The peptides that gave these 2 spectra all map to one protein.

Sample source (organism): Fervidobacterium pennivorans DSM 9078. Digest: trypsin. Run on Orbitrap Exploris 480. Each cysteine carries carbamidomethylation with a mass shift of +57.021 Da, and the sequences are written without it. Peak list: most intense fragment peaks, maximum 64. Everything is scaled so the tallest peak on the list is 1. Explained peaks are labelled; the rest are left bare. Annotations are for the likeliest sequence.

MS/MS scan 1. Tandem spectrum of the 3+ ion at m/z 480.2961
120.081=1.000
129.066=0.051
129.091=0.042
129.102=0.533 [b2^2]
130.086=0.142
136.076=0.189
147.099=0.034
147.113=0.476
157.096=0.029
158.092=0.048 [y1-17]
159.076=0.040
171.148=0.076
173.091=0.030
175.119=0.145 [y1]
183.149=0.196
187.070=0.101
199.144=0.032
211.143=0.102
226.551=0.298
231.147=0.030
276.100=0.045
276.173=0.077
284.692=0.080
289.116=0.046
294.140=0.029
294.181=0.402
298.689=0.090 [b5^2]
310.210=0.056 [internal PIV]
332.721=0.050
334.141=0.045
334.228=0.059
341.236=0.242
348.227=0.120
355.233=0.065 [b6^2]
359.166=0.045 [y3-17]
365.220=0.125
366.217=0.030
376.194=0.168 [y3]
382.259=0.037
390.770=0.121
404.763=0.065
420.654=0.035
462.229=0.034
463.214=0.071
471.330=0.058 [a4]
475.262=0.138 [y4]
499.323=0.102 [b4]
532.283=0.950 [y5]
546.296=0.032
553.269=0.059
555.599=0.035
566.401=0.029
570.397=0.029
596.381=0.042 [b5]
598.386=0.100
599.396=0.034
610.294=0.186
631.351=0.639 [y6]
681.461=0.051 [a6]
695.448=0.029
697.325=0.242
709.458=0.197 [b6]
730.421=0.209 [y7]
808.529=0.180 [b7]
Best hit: KKEIPIVVGVSNR
Probability correct: 99%

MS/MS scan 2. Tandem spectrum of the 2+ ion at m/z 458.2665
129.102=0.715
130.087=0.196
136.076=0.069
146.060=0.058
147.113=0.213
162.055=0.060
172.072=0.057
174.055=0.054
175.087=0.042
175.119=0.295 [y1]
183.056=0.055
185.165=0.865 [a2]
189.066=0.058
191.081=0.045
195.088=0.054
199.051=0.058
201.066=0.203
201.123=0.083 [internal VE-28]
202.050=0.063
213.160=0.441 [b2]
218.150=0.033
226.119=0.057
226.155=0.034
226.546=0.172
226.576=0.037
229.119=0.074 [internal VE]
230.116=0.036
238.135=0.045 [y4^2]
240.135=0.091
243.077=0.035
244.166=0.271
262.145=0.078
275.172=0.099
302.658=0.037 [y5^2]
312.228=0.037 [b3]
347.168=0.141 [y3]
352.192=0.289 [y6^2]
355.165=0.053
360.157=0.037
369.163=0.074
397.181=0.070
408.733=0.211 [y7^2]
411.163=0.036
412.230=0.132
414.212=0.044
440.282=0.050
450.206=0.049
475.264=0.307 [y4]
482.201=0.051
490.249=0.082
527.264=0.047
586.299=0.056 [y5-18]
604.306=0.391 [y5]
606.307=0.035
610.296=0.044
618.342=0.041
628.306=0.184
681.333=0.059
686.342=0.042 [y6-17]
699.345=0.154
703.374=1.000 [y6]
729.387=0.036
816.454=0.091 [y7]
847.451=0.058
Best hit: VIVEKGDR
Probability correct: 99%

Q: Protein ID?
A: Phosphate propanoyltransferase (Ferpe_1605, H9UDS1).

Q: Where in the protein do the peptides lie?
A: KKEIPIVVGVSNR (3-15), VIVEKGDR (146-153).

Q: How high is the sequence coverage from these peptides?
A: 21 out of 196 residues (11%).